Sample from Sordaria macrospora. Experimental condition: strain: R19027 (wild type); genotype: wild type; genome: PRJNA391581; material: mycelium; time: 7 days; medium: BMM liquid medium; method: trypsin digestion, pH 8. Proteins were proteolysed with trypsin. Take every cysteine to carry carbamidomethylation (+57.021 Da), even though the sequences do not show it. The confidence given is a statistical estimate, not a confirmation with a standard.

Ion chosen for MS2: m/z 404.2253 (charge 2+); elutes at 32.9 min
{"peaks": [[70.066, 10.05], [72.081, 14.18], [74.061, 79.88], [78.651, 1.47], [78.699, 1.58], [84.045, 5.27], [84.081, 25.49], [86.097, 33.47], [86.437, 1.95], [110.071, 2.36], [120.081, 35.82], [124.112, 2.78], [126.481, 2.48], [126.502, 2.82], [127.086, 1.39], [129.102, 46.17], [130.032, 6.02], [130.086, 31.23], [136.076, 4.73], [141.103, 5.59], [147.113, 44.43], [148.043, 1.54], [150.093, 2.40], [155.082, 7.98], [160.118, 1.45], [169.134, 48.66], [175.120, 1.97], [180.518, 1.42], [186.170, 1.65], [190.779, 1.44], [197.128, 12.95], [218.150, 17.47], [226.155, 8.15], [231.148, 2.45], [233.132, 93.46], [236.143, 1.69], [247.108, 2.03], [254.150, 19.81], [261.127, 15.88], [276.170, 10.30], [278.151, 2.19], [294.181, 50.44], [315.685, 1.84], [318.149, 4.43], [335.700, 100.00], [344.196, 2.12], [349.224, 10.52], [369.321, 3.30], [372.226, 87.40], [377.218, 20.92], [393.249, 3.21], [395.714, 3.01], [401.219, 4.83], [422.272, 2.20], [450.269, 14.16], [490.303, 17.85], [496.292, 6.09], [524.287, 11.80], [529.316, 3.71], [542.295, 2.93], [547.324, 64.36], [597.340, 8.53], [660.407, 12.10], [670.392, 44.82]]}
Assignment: M[+15.9949]LGPVFK
P(correct): 0.99
Mods: oxidation on M1
Elemental formula: C38H62N8O9S
Theoretical neutral mass: 806.4360 Da
Precursor mass error: +0.0 ppm
Bonds covered: 6 of 6
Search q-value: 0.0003
Protein match: Translation elongation factor IF5A C-terminal domain-containing protein (SMACR_01601, A0A8S8ZZ67)
Position in protein: 98-104
Species: Sordaria macrospora
Observed mass: 806.436 Da
Residues the ladder does not order: none
Annotated peaks:
70.07  imm(P)
72.08  imm(V)
84.08  imm(K-17)
86.10  imm(L/I)
120.08  imm(F)
129.10  y1-18
130.09  y1-17
147.11  y1
197.13  b2-64
233.13  a2
254.15  b3-64
261.13  b2
276.17  y2-18
294.18  y2
318.15  b3
344.20  internal PVF
372.23  parent-64^2+
393.25  y3
395.71  parent-17^2+
401.22  internal GPVF
450.27  b5-64
490.30  y4
547.32  y5
597.34  b6-64
660.41  y6